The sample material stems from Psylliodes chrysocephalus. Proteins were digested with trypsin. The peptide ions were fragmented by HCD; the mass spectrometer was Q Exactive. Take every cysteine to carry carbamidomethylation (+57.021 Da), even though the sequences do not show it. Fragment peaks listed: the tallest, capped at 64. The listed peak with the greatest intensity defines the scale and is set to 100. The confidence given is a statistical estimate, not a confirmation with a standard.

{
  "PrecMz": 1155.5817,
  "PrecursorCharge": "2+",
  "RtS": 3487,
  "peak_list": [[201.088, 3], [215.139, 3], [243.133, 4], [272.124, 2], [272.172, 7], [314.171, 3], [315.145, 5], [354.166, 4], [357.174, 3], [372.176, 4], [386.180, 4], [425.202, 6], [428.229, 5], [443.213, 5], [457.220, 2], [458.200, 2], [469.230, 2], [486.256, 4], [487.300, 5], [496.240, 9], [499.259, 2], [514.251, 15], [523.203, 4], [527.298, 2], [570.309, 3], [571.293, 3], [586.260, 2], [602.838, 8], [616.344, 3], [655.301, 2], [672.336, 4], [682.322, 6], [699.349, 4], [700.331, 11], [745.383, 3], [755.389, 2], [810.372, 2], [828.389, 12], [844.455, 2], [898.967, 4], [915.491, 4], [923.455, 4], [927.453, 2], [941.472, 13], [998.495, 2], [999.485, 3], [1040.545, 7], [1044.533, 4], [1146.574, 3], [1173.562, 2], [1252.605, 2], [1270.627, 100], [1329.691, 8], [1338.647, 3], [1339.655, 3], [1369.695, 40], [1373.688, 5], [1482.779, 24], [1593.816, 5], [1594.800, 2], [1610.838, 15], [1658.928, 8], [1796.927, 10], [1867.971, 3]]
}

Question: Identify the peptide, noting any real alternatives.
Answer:
* ELEAAWQIVPEEAVEESKPR | 0.99

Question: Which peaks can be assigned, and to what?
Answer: 272.172 y2, 487.300 y4, 616.344 y5, 745.383 y6, 844.455 y7, 915.491 y8, 1044.533 y9, 1270.627 y11, 1369.695 y12, 1482.779 y13, 1610.838 y14, 1796.927 y15, 898.967 y15^2, 1867.971 y16, 243.133 b2, 372.176 b3, 443.213 b4, 514.251 b5, 700.331 b6, 828.389 b7, 941.472 b8, 1040.545 b9, 1593.816 y14-NH3, 354.166 b3-H2O, 425.202 b4-H2O, 496.240 b5-H2O, 682.322 b6-H2O, 810.372 b7-H2O, 923.455 b8-H2O, 215.139 a2, 486.256 a5, 672.336 a6, 1146.574 precursor-H2O^2, 201.088 EA internal, 272.124 EAA internal, 314.171 LEA internal, 315.145 WQ internal, 386.180 AWQ internal, 428.229 WQI internal, 457.220 AAWQ internal, 458.200 EAAW internal, 527.298 WQIV internal

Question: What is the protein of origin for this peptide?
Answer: Titin (PSYICH_LOCUS13344, A0A9P0D1M7), residues 4050 to 4069.

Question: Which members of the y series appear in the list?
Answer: y2, y4, y5, y6, y7, y8, y9, y11, y12, y13, y14, y15 and y16.

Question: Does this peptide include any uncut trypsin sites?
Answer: None were missed.

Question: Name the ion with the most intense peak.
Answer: The peak at m/z 1270.627 comes from y11, that is, the last 11 residues (PEEAVEESKPR), charge 1+.